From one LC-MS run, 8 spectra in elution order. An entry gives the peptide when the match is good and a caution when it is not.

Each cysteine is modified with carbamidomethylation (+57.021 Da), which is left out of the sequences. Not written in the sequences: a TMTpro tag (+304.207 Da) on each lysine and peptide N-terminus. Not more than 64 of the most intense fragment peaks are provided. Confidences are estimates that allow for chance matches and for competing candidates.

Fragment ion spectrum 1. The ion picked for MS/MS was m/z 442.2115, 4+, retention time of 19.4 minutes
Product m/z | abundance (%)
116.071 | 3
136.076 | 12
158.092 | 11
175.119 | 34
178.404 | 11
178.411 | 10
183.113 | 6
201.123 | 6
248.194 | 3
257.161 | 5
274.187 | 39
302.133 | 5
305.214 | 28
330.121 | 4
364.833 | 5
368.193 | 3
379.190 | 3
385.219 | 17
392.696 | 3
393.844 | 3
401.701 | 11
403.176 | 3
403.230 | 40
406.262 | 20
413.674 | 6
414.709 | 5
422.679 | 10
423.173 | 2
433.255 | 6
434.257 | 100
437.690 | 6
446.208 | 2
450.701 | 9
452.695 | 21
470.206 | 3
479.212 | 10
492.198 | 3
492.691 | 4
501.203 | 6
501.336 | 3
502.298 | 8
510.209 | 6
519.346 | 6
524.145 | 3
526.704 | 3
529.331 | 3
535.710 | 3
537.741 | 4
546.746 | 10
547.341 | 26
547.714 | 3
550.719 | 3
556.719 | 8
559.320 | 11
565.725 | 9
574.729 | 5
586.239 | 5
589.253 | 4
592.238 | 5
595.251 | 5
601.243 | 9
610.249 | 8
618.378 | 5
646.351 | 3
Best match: ELAEDGYSGVEVR, carrying a calcium ion in place of two protons (+37.947 Da) at an undetermined site 90%
Species: Homo sapiens
Ion assignments: 175.119 y1 | 274.187 y2 | 403.230 y3 | 502.298 y4 | 559.320 y5 | 646.351 y6 | 510.209 y9²⁺ | 574.729 y10²⁺ | 610.249 y11²⁺ | 434.257 b1 | 547.341 b2 | 618.378 b3 | 158.092 y1-NH3 | 257.161 y2-NH3 | 385.219 y3-H2O | 501.203 y9-H2O²⁺ | 565.725 y10-H2O²⁺ | 601.243 y11-H2O²⁺ | 529.331 b2-H2O | 406.262 a1 | 519.346 a2 | 136.076 immonium Y | 305.214 cleaved tag

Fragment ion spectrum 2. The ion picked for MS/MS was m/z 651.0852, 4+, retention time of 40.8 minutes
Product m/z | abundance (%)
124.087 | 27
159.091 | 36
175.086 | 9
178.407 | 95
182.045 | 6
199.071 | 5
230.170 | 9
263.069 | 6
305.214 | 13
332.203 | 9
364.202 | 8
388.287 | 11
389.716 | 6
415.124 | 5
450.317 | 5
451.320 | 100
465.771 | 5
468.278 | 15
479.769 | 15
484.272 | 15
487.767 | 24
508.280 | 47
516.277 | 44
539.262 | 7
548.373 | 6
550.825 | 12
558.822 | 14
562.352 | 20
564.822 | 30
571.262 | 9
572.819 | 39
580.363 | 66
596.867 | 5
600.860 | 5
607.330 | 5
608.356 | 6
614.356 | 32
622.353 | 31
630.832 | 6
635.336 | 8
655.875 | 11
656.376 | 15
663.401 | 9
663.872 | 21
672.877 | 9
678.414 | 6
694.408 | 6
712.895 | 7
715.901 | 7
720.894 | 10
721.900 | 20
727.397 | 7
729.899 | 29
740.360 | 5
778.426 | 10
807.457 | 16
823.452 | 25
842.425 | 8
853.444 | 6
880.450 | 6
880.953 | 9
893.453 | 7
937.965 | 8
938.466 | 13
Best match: YPIEH[+15.9949]GIITNWDDM[+15.9949]EK 40%; else YP[+15.9949]IEHGIITNWDDM[+15.9949]EK 20%; else YPIEHGIITNW[+15.9949]DDM[+15.9949]EK 10%
Ion assignments for the first candidate: 451.320 y1 | 580.363 y2 | 727.397 y3 | 364.202 y3²⁺ | 842.425 y4 | 468.278 b1 | 678.414 b3 | 807.457 b4 | 622.353 b8²⁺ | 672.877 b9²⁺ | 729.899 b10²⁺ | 880.450 b12²⁺ | 937.965 b13²⁺ | 562.352 y2-H2O | 663.401 y3-CH4SO | 332.203 y3-CH4SO²⁺ | 778.426 y4-CH4SO | 893.453 y5-CH4SO | 663.872 b9-H2O²⁺ | 720.894 b10-H2O²⁺ | 159.091 immonium W | 305.214 cleaved tag | 880.953 b12²⁺ M+1 | 938.466 b13²⁺ M+1

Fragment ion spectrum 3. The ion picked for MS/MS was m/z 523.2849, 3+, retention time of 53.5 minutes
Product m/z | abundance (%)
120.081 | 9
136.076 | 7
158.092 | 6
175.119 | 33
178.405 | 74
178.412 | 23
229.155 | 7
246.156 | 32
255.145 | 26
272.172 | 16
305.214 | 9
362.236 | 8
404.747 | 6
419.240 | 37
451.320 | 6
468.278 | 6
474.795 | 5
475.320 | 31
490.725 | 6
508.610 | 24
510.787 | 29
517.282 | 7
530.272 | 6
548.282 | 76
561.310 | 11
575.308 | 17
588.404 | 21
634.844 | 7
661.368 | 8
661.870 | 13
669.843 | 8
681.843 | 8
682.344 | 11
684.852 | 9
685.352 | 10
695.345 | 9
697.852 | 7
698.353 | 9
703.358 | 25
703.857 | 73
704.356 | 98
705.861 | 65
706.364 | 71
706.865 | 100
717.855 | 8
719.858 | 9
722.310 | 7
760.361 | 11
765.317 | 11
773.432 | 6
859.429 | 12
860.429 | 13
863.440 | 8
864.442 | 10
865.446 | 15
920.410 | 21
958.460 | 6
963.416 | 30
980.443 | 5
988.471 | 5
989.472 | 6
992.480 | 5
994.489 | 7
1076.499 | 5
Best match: GLLPTPDEFPR with a sodium ion in place of a proton (+21.982 Da) (unlocalised) 90%
Species: Homo sapiens
Ion assignments: 175.119 y1 | 272.172 y2 | 419.240 y3 | 548.282 y4 | 980.443 y8 | 490.725 y8²⁺ | 362.236 b1 | 475.320 b2 | 588.404 b3 | 158.092 y1-NH3 | 255.145 y2-NH3 | 530.272 y4-H2O | 765.317 y6-NH3 | 963.416 y8-NH3 | 1076.499 y9-NH3 | 517.282 p-H2O³⁺ | 120.081 immonium F | 305.214 cleaved tag

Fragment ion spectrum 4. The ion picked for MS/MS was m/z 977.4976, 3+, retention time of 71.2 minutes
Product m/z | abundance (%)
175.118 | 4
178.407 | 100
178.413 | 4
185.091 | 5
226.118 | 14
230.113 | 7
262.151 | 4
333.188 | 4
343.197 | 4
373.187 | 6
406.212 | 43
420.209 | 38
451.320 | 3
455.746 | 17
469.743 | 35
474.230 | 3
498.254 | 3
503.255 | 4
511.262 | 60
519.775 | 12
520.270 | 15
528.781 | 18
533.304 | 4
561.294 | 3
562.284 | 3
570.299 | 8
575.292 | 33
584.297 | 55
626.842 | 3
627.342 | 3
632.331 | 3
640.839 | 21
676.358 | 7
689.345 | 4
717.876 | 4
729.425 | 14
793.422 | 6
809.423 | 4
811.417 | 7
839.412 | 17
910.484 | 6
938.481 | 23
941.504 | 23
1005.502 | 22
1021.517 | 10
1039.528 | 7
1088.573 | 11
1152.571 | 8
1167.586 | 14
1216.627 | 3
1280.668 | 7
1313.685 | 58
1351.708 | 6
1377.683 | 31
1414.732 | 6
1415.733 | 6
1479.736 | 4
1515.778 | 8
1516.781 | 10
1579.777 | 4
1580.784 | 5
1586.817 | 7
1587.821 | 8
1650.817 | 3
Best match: GHN[-17.0265]GWVTQIATTPQFPDM[+15.9949]ILSASR 70%
Ion assignments: 175.118 y1 | 262.151 y2 | 333.188 y3 | 533.304 y5 | 793.422 y7 | 1005.502 y9 | 503.255 y9²⁺ | 1152.571 y10 | 1377.683 y12 | 689.345 y12²⁺ | 1579.777 y14 | 1650.817 y15 | 839.412 b5 | 420.209 b5²⁺ | 938.481 b6 | 469.743 b6²⁺ | 1039.528 b7 | 520.270 b7²⁺ | 1167.586 b8 | 584.297 b8²⁺ | 1280.668 b9 | 640.839 b9²⁺ | 1351.708 b10 | 676.358 b10²⁺ | 729.425 y7-CH4SO | 941.504 y9-CH4SO | 1088.573 y10-CH4SO | 1216.627 y11-CH4SO | 1313.685 y12-CH4SO | 1414.732 y13-CH4SO | 1515.778 y14-CH4SO | 1586.817 y15-CH4SO | 1021.517 b7-H2O | 511.262 b7-H2O²⁺ | 575.292 b8-H2O²⁺ | 632.331 b9-NH3²⁺ | 717.876 b11-H2O²⁺ | 811.417 a5 | 910.484 a6 | 226.118 int PQ | 230.113 int TQ | 343.197 int TQI | 373.187 int PQF | 1415.733 y13-CH4SO M+1 | 1516.781 y14-CH4SO M+1 | 1580.784 y14 M+1 | 1587.821 y15-CH4SO M+1

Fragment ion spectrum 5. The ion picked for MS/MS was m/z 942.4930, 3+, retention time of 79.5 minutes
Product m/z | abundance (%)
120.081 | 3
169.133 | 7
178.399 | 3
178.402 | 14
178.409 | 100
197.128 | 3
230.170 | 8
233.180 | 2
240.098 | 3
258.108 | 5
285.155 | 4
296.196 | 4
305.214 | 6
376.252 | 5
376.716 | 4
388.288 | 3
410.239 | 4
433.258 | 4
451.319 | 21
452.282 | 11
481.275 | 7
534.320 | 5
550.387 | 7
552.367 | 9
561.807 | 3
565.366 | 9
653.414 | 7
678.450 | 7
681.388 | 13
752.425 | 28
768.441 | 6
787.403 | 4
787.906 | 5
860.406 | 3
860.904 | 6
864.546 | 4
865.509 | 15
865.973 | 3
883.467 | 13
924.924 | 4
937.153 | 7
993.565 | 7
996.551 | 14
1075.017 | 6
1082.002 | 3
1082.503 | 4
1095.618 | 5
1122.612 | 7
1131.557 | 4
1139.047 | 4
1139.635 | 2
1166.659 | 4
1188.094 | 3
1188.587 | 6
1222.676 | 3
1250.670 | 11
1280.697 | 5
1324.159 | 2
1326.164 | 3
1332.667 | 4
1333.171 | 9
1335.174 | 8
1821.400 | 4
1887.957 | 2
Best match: FIIGSVSEDNSEDEISNLVK, carrying a sodium ion in place of a proton (+21.982 Da) at an undetermined site 40%
Ion assignments: 451.319 y1 | 550.387 y2 | 864.546 y5 | 787.403 y11²⁺ | 452.282 b1 | 565.366 b2 | 678.450 b3 | 120.081 immonium F | 305.214 cleaved tag | 787.906 y11²⁺ M+1

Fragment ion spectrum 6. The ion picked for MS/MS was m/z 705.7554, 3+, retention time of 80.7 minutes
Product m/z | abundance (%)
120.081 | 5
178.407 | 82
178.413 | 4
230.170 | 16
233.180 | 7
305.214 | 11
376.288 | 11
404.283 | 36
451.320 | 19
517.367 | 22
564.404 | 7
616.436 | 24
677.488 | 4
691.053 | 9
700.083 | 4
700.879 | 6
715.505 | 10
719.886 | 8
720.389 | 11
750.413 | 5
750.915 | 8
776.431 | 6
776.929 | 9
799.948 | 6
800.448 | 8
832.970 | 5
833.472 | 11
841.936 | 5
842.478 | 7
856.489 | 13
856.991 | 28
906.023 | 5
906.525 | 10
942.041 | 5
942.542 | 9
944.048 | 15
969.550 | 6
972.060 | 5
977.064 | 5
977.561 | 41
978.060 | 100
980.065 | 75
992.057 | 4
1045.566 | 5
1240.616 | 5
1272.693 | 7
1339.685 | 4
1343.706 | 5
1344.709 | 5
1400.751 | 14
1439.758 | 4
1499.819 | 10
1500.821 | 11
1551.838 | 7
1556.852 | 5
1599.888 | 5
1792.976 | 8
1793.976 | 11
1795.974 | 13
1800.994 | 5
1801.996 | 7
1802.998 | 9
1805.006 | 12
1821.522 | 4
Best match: VLVVGAGGIGCELLK with a sodium ion in place of a proton (+21.982 Da); the site is not settled 90%
Species: Homo sapiens
Ion assignments: 451.320 y1 | 564.404 y2 | 677.488 y3 | 1045.566 y6 | 1272.693 y9 | 1400.751 y11 | 700.879 y11²⁺ | 1499.819 y12 | 750.413 y12²⁺ | 799.948 y13²⁺ | 856.489 y14²⁺ | 404.283 b1 | 517.367 b2 | 616.436 b3 | 715.505 b4 | 1551.838 b13 | 376.288 a1 | 700.083 p-NH3³⁺ | 305.214 cleaved tag | 750.915 y12²⁺ M+1 | 800.448 y13²⁺ M+1 | 1500.821 y12 M+1

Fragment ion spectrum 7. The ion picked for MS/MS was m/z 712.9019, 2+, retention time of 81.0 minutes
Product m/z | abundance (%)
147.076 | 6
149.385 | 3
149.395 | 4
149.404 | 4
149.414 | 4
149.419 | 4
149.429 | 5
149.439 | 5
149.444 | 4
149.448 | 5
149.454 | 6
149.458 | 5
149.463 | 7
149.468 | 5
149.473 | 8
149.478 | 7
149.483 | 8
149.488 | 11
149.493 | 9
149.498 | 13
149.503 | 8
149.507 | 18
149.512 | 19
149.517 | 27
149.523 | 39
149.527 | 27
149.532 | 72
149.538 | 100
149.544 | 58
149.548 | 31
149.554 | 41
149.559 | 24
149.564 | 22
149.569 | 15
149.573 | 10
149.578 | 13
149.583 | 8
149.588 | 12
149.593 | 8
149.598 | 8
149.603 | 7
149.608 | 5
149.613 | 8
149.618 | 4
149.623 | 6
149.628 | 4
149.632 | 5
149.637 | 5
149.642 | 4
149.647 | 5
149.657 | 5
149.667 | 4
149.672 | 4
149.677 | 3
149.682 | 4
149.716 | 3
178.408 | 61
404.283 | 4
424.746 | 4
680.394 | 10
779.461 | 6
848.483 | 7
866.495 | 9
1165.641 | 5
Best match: VFEVSLADLQ 65%
Ion assignments: 147.076 y1 | 404.283 b1 | 680.394 b3 | 779.461 b4 | 866.495 b5 | 1165.641 b8 | 848.483 b5-H2O

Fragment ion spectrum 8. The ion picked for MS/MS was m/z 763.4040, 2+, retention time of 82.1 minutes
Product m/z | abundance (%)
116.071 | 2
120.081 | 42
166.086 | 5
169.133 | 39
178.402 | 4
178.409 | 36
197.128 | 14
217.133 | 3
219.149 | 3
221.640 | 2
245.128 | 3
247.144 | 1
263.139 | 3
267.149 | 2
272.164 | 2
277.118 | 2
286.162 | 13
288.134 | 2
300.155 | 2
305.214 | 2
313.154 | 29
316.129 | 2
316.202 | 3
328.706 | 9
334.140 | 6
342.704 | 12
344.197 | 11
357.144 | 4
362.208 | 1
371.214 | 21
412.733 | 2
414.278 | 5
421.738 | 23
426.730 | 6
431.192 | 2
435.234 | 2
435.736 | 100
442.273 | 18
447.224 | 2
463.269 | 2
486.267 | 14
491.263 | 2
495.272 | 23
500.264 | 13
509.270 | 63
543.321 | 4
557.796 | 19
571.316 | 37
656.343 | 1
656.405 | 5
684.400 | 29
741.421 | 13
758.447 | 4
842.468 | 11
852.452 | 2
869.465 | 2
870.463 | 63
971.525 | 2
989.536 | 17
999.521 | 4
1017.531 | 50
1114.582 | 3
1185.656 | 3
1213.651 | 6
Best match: HEIGEFPVFF 99%
Modified residues: only the fixed ones
Error: -0.2 ppm
Cleavages seen: 9 of 9
Species: Homo sapiens
Peptide ends: one end was not made by the enzyme
Ion assignments: 166.086 y1 | 313.154 y2 | 509.270 y4 | 656.343 y5 | 442.273 b1 | 571.316 b2 | 684.400 b3 | 741.421 b4 | 870.463 b5 | 435.736 b5²⁺ | 1017.531 b6 | 1114.582 b7 | 557.796 b7²⁺ | 1213.651 b8 | 491.263 y4-H2O | 852.452 b5-H2O | 426.730 b5-H2O²⁺ | 999.521 b6-H2O | 500.264 b6-H2O²⁺ | 414.278 a1 | 543.321 a2 | 656.405 a3 | 842.468 a5 | 989.536 a6 | 1185.656 a8 | 169.133 int PV-CO | 197.128 int PV | 217.133 int FP-CO | 219.149 int VF-CO | 245.128 int FP | 247.144 int VF | 277.118 int EF | 300.155 int EIG | 316.129 int GEF-H2O | 334.140 int GEF | 344.197 int FPV | 431.192 int GEFP | 447.224 int IGEF | 120.081 immonium F | 305.214 cleaved tag

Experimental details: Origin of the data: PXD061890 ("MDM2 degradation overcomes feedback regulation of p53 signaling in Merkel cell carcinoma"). Sampled organism(s): Homo sapiens. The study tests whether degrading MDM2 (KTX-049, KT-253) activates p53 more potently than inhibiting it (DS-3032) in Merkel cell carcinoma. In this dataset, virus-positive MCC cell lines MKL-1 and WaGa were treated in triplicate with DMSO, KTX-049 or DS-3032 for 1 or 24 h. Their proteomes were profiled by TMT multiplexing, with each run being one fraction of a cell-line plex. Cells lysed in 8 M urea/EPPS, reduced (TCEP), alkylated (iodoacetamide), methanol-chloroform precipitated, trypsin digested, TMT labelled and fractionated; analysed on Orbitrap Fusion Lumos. Enzyme: trypsin. Fragmentation was carried out by HCD, with Orbitrap Fusion Lumos as the instrument.